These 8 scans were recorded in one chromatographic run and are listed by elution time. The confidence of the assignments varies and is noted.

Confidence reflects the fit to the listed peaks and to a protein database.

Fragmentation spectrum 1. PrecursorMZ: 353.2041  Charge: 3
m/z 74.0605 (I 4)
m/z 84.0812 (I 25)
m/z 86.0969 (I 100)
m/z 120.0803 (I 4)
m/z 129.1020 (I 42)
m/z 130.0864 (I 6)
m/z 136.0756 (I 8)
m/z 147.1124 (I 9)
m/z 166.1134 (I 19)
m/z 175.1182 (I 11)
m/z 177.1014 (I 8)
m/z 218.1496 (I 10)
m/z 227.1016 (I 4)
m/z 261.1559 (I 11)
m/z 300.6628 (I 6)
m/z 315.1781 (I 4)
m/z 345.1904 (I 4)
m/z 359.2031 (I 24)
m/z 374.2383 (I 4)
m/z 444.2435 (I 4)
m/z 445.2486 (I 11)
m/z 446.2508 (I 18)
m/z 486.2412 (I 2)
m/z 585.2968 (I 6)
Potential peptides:
  RTTPEVINK [fairly confident, 85%]
Source protein: Poly(A) polymerase I (pcnB, Q88DX1)
Location: 20-28
Labelled peaks:
m/z 86.0969: L/I immonium
m/z 129.1020: y1-H2O
m/z 84.0812: K-NH3 immonium
m/z 359.2031: b3
m/z 261.1559: y2
m/z 147.1124: y1
m/z 585.2968: b5
m/z 130.0864: y1-NH3
m/z 374.2383: y3
m/z 227.1016: internal PE
m/z 74.0605: y1++

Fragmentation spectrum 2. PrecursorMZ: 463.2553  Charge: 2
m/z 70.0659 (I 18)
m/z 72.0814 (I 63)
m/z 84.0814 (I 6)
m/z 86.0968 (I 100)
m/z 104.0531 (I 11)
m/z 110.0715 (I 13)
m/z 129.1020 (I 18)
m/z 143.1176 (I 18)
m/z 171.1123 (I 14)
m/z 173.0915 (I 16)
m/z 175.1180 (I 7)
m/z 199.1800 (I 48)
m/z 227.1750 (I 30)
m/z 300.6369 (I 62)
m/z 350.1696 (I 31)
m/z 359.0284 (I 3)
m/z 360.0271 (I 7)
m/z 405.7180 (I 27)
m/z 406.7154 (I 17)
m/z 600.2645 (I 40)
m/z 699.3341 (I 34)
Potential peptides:
  LLVHC[Carbamidomethyl]QR [leaning, 65%]
Labelled peaks:
m/z 86.0968: L/I immonium
m/z 72.0814: V immonium
m/z 300.6369: y4++
m/z 199.1800: a2
m/z 600.2645: y4
m/z 699.3341: y5
m/z 350.1696: y5++
m/z 227.1750: b2
m/z 406.7154: y6++
m/z 110.0715: H immonium
m/z 175.1180: y1

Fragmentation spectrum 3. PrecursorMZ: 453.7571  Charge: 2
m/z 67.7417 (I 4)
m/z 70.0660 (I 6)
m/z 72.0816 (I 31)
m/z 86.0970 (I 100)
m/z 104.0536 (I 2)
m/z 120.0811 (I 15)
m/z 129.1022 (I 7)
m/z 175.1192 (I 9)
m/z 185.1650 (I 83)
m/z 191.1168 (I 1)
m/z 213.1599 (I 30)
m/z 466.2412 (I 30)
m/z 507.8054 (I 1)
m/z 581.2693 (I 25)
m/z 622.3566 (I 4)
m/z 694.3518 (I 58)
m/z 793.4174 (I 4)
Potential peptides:
  LVIDGYAR [fairly confident, 90%]
Source protein: Lon protease (lon-I, Q88MX5)
Location: 566-573
Labelled peaks:
m/z 86.0970: L/I immonium
m/z 185.1650: a2
m/z 694.3518: y6
m/z 72.0816: V immonium
m/z 466.2412: y4
m/z 213.1599: b2
m/z 581.2693: y5
m/z 175.1192: y1
m/z 793.4174: y7

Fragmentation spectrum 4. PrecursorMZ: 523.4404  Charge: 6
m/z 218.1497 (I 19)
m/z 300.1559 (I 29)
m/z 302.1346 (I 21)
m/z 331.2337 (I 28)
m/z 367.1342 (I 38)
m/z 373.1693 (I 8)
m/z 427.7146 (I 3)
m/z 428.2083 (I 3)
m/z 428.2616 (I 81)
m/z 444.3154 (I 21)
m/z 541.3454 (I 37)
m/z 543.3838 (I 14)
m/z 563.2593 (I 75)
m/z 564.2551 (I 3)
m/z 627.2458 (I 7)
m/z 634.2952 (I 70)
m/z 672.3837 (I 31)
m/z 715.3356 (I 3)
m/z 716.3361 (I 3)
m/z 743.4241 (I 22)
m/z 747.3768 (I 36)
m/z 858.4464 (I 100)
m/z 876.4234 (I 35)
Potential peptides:
  GGHDPYKVYAAYHEAVNHKEQPTVILAK [fairly confident, 90%]
Source protein: Pyruvate dehydrogenase E1 component (aceE, A0A2Z4RMS6)
Location: 356-383
Labelled peaks:
m/z 367.1342: b4
m/z 331.2337: y3
m/z 444.3154: y4
m/z 218.1497: y2
m/z 543.3838: y5
m/z 627.2458: b6
m/z 427.7146: b8++
Probable co-eluting peptide: SVDAMIPVGR/2 at m/z 522.78, with b3 302.1346, b4 373.1693, y4 428.2616, y5 541.3454, y6 672.3837, y7 743.4241, y8 858.4464

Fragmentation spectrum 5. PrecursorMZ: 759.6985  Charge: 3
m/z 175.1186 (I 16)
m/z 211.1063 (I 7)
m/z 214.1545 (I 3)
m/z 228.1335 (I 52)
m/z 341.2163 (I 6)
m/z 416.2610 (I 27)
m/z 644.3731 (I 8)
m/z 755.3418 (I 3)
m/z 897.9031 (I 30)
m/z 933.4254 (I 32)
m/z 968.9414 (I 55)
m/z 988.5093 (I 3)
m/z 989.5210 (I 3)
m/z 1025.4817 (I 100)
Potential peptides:
  VQLAAGIDEERMLSEEAMER [fairly confident, 90%]
Source protein: Exopolyphosphatase (ppx, Q88CG5)
Location: 44-63
Labelled peaks:
m/z 1025.4817: y18++
m/z 968.9414: y17++
m/z 228.1335: b2
m/z 933.4254: y16++
m/z 897.9031: y15++
m/z 175.1186: y1
m/z 211.1063: b2-NH3
m/z 341.2163: b3
m/z 755.3418: y12++

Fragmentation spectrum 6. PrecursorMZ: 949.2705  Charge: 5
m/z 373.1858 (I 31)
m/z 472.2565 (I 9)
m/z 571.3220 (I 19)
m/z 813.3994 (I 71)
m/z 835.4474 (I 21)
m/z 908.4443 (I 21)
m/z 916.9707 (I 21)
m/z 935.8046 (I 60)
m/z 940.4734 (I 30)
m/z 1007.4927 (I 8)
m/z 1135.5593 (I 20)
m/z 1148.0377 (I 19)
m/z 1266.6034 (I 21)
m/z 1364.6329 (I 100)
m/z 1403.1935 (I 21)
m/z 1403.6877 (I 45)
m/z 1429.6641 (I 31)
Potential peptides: unassigned

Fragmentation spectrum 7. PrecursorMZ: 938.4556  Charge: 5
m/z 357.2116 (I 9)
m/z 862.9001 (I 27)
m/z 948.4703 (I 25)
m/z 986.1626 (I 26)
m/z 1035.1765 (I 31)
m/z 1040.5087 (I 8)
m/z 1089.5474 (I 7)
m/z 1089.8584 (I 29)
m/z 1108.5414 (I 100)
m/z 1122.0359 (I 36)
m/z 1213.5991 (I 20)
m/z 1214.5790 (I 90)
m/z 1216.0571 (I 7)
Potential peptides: no confident match

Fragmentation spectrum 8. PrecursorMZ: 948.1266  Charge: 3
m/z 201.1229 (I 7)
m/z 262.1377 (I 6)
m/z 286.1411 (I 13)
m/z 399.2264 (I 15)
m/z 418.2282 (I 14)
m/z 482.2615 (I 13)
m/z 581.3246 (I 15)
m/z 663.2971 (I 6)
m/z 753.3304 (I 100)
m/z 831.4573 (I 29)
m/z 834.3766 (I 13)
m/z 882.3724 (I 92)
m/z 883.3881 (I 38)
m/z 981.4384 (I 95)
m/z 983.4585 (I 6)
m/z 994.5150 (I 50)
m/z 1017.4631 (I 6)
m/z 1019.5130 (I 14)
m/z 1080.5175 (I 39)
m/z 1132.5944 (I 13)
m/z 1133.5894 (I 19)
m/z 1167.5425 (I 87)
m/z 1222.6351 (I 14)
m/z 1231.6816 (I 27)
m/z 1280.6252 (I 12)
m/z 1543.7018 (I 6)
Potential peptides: unassigned

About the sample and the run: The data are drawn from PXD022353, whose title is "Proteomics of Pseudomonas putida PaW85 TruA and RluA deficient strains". The sample was prepared from Pseudomonas putida KT2440. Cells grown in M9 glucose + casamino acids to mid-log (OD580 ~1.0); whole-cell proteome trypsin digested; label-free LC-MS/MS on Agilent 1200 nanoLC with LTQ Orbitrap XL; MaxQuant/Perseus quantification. Recorded for this sample: strain: PaW85 (KT2440 isogenic); material: whole cells; genotype: wild type; medium: M9 glucose + casamino acids; time: mid-log phase. The peptides result from digestion with trypsin. Which instrument? LTQ Orbitrap XL.